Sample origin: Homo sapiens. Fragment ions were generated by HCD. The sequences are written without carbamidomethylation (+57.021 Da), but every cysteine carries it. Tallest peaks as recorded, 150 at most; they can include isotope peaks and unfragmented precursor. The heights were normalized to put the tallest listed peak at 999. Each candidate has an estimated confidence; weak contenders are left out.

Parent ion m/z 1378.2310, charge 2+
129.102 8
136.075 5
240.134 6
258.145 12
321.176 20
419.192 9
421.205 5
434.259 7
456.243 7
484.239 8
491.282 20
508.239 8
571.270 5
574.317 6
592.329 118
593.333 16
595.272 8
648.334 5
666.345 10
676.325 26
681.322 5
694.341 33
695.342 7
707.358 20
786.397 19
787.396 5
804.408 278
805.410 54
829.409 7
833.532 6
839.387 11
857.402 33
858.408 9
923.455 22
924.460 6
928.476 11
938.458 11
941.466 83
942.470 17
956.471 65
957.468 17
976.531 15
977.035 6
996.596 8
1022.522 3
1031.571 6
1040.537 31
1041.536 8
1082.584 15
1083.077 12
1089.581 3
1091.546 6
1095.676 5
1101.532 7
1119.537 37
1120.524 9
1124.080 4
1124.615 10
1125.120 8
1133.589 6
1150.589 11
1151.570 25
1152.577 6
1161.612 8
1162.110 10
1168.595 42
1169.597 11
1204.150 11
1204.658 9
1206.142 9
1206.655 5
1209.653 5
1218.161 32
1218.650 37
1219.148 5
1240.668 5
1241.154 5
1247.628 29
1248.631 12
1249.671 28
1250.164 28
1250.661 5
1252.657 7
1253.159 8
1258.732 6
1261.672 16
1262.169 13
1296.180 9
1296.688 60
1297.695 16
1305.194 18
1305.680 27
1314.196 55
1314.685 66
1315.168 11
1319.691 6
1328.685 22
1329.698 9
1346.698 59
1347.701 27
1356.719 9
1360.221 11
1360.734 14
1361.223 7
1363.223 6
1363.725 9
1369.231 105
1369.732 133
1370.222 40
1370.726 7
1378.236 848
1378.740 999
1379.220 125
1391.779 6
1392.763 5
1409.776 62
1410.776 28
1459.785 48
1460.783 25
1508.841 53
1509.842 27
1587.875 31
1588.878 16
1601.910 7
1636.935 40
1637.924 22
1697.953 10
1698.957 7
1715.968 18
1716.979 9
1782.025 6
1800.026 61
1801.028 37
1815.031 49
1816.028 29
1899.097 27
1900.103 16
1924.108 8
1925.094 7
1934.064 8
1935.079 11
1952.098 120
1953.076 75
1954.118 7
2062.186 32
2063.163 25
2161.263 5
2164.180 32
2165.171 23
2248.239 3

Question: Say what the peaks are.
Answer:
ion	m/z
y1-H2O	129.102
imm. Y	136.075
b2-H2O	240.134
b2	258.145
y3	321.176
y4	434.259
int(PDTGI)	484.239
y5	491.282
b4	508.239
int(PDTGIS)	571.270
y6-H2O	574.317
y6	592.329
y6 M+1	593.333
b5	595.272
a6	666.345
b6-H2O	676.325
b6	694.341
b6 M+1	695.342
y7	707.358
y8-H2O	786.397
y8-H2O M+1	787.396
y8	804.408
y8 M+1	805.410
a7	829.409
b7-H2O	839.387
b7	857.402
b7 M+1	858.408
y9-H2O	923.455
y9-H2O M+1	924.460
a8	928.476
b8-H2O	938.458
y9	941.466
y9 M+1	942.470
b8	956.471
b8 M+1	957.468
b16++	976.531
b16++ M+1	977.035
y10-H2O	1022.522
y18++	1031.571
y10	1040.537
y10 M+1	1041.536
b18++	1082.584
b18++ M+1	1083.077
a9	1091.546
b9-H2O	1101.532
b9	1119.537
b19-H2O++	1124.080
y20++	1124.615
y20++ M+1	1125.120
y11-H2O	1150.589
y11-NH3	1151.570
y11-NH3 M+1	1152.577
b20++	1161.612
b20++ M+1	1162.110
y11	1168.595
y11 M+1	1169.597
y21++	1206.142
b21-NH3++	1209.653
b21++	1218.161
y22-H2O++	1240.668
y22-NH3++	1241.154
b10	1247.628
b10 M+1	1248.631
y22++	1249.671
y22++ M+1	1250.164
y22++ M+2	1250.661
b22-H2O++	1252.657
b22-H2O++ M+1	1253.159
b22++	1261.672
b22++ M+1	1262.169
b23-H2O++	1296.180
y12	1296.688
y12 M+1	1297.695
b23++	1305.194
y23++	1314.196
b11-H2O	1328.685
b11-H2O M+1	1329.698
b11	1346.698
b11 M+1	1347.701
precursor-H2O++	1369.231
precursor-H2O++ M+1	1369.732
precursor-H2O++ M+2	1370.222
precursor-H2O++ M+3	1370.726
precursor++	1378.236
precursor++ M+1	1378.740
y13-H2O	1391.779
y13-NH3	1392.763
y13	1409.776
y13 M+1	1410.776
b12	1459.785
b12 M+1	1460.783
y14	1508.841
y14 M+1	1509.842
b13	1587.875
b13 M+1	1588.878
y15	1636.935
y15 M+1	1637.924
b16-H2O	1934.064
b16-H2O M+1	1935.079
y20	2248.239

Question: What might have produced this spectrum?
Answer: KESYSVYVYKVLKQVHPDTGISSK
Estimated confidence: 0.90

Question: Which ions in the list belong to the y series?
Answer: y3, y4, y5, y6, y7, y8, y9, y10, y11, y12, y13, y14, y15, y18, y20, y21, y22 and y23.

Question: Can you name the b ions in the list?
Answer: b2, b4, b5, b6, b7, b8, b9, b10, b11, b12, b13, b16, b18, b20, b21, b22 and b23.

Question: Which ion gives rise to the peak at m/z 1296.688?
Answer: Peak m/z 1296.688 -> y12: the last 12 residues (KQVHPDTGISSK), charge 1+.

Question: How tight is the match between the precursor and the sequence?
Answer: Referenced to the computed m/z of 1378.2369, the error is -4.3 ppm.